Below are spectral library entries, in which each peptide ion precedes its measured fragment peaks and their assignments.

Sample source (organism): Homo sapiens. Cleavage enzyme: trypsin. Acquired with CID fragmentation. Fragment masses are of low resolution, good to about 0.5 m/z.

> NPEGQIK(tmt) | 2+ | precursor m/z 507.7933
212.18[4] (b2+);
230.25[7];
323.20[4] (b3-H2O+);
341.21[6] (b3+);
359.28[13] (y1-NH3+);
376.28[35] (y1+);
377.26[4] (y1+ 13C);
381.99[5];
448.36[6];
450.97[21] (y6++);
455.04[4];
459.09[19];
460.30[4];
467.51[4];
475.11[7];
476.36[100];
477.43[7];
478.37[4];
481.03[4];
485.59[4];
486.73[42];
487.67[7];
489.39[21] (y2+);
490.29[36];
491.27[10];
491.99[4];
493.25[8];
496.07[4];
497.97[4];
499.03[46] (prec-H2O++);
499.77[36] (prec-NH3++);
501.93[6];
526.25[4] (b5+);
617.42[6] (y3+);
622.29[4] (b6-NH3+);
639.31[11] (b6+);
674.44[21] (y4+);
675.45[9] (y4+ 13C);
803.42[4] (y5+);
835.48[4]
Confidence: 0.99